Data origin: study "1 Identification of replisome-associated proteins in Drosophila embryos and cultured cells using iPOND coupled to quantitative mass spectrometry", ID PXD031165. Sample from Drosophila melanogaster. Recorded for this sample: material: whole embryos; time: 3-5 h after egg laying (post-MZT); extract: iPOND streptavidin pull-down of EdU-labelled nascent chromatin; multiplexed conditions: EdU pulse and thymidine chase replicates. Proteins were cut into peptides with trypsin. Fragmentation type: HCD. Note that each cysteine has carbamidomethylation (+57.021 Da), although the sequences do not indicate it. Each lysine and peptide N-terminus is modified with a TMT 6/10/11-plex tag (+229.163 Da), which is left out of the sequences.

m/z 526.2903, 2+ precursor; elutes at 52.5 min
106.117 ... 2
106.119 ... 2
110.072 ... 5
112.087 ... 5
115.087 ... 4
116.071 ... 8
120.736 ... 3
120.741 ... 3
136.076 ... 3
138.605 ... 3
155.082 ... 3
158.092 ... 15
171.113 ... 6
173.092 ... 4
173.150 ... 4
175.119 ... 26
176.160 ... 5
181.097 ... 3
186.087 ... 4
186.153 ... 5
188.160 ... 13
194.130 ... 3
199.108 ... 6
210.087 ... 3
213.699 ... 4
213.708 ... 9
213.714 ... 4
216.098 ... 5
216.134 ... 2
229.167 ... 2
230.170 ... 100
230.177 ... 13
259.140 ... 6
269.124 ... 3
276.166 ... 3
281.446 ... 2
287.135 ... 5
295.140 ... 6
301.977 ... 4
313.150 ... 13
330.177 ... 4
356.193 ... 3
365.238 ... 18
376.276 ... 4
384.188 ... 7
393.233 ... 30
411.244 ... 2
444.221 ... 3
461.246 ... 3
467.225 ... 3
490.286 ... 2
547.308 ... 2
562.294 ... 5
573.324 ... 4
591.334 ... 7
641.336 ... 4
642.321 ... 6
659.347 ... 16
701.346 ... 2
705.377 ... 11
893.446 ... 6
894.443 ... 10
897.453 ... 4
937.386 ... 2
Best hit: YPTNATR (confident)
Monoisotopic mass: 1050.5661 Da
Mass error: -0.0 ppm
Bonds covered: 6 of 6
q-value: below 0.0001
Protein: Transcription initiation factor TFIID subunit 2 (Taf2, Q24325)
Observed mass: 1050.566 Da
Stretches of unproven order: none
Assigned peaks: intact tag (230.170), b1 (393.233), y1 (175.119), a1 (365.238), y6 (659.347), y1-NH3 (158.092), internal PTN (313.150), b4 (705.377), internal PTNA (384.188), b3 (591.334), internal PTN-H2O (295.140), y2-NH3 (259.140), y6-NH3 (642.321), R-NH3 immonium (112.087), y5 (562.294), internal TNA (287.135), y6²⁺ (330.177), b3-H2O (573.324), y6-H2O (641.336), internal TNA-H2O (269.124), y4-NH3 (444.221), y4 (461.246), y2 (276.166), Y immonium (136.076), b2 (490.286)